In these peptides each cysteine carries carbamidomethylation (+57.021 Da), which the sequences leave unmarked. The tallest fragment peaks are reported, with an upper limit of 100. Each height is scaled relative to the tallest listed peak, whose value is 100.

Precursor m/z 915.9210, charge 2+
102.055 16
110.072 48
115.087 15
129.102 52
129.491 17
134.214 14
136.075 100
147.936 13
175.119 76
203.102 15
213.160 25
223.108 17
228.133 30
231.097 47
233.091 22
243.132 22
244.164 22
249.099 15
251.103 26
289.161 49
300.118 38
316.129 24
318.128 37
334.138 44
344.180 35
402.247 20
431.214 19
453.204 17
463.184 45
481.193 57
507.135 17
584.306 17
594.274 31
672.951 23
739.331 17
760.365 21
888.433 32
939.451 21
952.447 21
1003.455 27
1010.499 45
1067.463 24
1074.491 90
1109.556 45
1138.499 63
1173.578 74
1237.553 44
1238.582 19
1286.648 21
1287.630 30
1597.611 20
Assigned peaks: y1 (175.119), y3 (289.161), y4 (402.247), y9 (1067.463), y10 (1138.499), y11 (1237.553), b2 (251.103), b4 (481.193), b5 (594.274), y8-CH4SO (888.433), y12-CH4SO (1286.648), b2-H2O (233.091), b3-H2O (334.138), b4-H2O (463.184), a2 (223.108), int(LGG) (228.133), int(STE-H2O) (300.118), int(STE) (318.128), int(TEI) (344.180), int(STEI) (431.214), Imm-E (102.055), Imm-Y (136.075)
Potential peptides:
#1 YSTEIVADQM[+15.9949]QM[+15.9949]LGGR: 0.99
PTMs: oxidation on M10 and oxidation on M12 | Molecular formula: C75H123N21O28S2 | Calculated mass: 1829.8288 Da | Backbone bonds with an ion: 8 of 15 | Source protein: Single-stranded DNA-binding protein (ssb, P66847) | Taxon: Bordetella bronchiseptica | Residues whose order the peaks leave open: Y1-S2, T3-E4, D8-M12

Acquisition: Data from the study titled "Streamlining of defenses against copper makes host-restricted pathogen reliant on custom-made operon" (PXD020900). Sample organism: Bordetella bronchiseptica. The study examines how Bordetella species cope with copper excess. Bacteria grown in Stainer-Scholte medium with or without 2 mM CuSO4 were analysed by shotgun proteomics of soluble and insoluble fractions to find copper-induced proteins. The protease here was trypsin. These spectra were measured on Q Exactive.